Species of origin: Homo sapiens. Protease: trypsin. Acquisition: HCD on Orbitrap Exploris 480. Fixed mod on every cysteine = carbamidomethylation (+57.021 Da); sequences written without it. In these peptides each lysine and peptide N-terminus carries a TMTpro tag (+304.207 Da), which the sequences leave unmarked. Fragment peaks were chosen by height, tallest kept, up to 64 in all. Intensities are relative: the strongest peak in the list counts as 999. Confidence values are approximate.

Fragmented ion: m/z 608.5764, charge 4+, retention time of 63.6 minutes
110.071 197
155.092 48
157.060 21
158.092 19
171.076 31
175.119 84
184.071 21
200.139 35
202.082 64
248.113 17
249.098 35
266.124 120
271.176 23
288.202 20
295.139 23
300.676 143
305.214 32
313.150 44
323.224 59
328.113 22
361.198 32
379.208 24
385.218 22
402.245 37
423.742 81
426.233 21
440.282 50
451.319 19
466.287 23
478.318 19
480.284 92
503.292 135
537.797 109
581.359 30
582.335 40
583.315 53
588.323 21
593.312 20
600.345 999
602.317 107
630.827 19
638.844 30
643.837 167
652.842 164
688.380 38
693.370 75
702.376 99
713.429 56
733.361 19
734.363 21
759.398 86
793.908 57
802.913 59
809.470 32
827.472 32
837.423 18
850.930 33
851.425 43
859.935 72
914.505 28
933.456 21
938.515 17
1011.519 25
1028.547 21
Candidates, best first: {"HQLYIDETVNSNIPTNLR": "99%"}
Mods: only the fixed ones; Mass error: -2.6 ppm; Bond coverage: 14 of 17; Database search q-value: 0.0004; Protein match: Fibrinogen beta chain (FGB, P02675); Protein positions: 179-196; Order not shown by the fragments: H1-Y4
Fragment assignments: 110.071 (immonium H), 158.092 (y(1)-NH3), 175.119 (y(1)), 184.071 (int NS-H2O), 202.082 (int NS), 271.176 (y(2)-NH3), 288.202 (y(2)), 295.139 (int PTN-H2O), 300.676 (y(5)++), 305.214 (cleaved tag), 313.150 (int PTN), 385.218 (y(3)-NH3), 402.245 (y(3)), 423.742 (b(4)++), 426.233 (int NIPT), 480.284 (b(5)++), 503.292 (y(4)), 537.797 (b(6)++), 582.335 (y(5)-H2O), 583.315 (y(5)-NH3), 593.312 (b(7)-H2O++), 600.345 (y(5)), 602.317 (b(7)++), 643.837 (b(8)-H2O++), 652.842 (b(8)++), 693.370 (b(9)-H2O++), 702.376 (b(9)++), 713.429 (y(6)), 759.398 (b(10)++), 793.908 (b(11)-H2O++), 802.913 (b(11)++), 827.472 (y(7)), 850.930 (b(12)-H2O++), 851.425 (b(12)-NH3++), 859.935 (b(12)++), 914.505 (y(8)), 1011.519 (y(9)-NH3), 1028.547 (y(9))